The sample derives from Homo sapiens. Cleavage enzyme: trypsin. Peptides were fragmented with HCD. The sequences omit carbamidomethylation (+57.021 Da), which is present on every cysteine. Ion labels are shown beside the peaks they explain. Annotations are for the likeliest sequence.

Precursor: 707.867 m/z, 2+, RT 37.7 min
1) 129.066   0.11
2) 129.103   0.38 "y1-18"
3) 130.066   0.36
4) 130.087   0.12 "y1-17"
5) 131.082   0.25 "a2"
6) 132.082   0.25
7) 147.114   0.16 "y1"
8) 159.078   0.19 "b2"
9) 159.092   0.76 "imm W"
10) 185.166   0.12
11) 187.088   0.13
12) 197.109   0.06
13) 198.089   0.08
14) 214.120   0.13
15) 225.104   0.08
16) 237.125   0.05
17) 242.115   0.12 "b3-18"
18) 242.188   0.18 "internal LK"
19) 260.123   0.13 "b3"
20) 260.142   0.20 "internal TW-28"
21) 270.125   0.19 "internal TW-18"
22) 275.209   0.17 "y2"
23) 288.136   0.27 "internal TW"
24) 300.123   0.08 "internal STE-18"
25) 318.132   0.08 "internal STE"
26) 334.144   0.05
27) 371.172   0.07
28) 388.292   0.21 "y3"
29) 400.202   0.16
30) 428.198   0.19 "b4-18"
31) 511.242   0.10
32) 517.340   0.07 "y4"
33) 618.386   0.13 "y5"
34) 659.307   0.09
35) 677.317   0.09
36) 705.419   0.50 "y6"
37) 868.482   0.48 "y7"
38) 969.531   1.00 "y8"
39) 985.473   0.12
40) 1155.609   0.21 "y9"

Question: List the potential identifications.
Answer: SATWTYSTELKK 99%

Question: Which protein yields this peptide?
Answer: Tumor protein 63 (TP63, Q9H3D4), residues 189 to 200.

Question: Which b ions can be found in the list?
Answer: b2 and b3.

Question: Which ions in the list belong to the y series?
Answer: y1, y2, y3, y4, y5, y6, y7, y8 and y9.